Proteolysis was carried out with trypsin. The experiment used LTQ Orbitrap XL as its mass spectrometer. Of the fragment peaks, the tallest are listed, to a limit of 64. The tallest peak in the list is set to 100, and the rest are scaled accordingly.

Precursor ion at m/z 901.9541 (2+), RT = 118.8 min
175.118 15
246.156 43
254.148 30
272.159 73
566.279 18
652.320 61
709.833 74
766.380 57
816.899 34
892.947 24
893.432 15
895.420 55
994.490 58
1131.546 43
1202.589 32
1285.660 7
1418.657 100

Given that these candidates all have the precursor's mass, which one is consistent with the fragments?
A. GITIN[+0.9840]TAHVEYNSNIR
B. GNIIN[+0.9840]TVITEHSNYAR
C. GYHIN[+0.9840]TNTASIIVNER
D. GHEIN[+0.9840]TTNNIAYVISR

GITIN[+0.9840]TAHVEYNSNIR, option A. Matching the b and y ions to the spectrum gives 12 for A, 2 for B, 1 for C and 1 for D.

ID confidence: firm
Assignments: y(12)+ 1418.657, y(12)++ 709.833, b(3)+ 272.159, y(11)++ 652.320, y(8)+ 994.490, y(6)+ 766.380, y(7)+ 895.420, y(9)+ 1131.546, y(14)++ 816.899, y(10)+ 1202.589, b(3)-H2O+ 254.148, precursor-H2O++ 892.947, y(9)++ 566.279, y(1)+ 175.118, precursor-NH3++ 893.432